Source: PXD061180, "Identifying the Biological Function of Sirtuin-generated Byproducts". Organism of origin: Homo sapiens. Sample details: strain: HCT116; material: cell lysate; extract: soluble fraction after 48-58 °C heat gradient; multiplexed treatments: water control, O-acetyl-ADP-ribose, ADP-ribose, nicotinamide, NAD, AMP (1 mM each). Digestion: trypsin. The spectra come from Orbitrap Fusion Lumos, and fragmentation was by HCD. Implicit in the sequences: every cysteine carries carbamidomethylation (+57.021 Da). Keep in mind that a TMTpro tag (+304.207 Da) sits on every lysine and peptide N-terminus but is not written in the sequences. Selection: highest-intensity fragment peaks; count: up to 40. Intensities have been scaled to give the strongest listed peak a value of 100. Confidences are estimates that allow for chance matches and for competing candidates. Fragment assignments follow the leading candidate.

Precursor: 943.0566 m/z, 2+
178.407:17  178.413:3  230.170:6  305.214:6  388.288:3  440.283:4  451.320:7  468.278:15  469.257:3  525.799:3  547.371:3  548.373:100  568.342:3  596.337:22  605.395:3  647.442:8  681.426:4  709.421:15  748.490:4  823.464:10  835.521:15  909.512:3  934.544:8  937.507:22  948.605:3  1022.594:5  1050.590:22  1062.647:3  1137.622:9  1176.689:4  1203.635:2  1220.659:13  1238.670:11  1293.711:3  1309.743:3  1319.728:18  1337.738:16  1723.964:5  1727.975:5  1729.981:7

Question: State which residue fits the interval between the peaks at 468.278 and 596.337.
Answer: They sit 128.059 apart, and that matches glutamine (Q) (residue mass 128.059).

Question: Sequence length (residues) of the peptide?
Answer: Peptide length = 11 residues.

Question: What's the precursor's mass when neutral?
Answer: Neutral mass: 1884.099 Da; formula: (m/z − 1.00728) × 2.

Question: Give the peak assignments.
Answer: {"451.32": "y1 +K", "548.37": "y2 +P", "647.44": "y3 +V", "748.49": "y4 +T", "835.52": "y5 +S", "948.61": "y6 +I", "1062.65": "y7 +N", "1176.69": "y8 +N", "468.28": "b1 +Y", "596.34": "b2 +Q", "709.42": "b3 +I", "823.46": "b4 +N", "937.51": "b5 +N", "1050.59": "b6 +I", "1137.62": "b7 +S", "1238.67": "b8 +T", "1337.74": "b9 +V", "1220.66": "b8-H2O", "1319.73": "b9-H2O", "440.28": "a1", "568.34": "a2", "681.43": "a3", "909.51": "a5", "1022.59": "a6", "1309.74": "a9", "934.54": "p-NH3++", "305.21": "whole tag"}

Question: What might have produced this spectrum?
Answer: YQINNISTVPK, 0.99

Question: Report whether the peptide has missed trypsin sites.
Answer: The peptide contains none.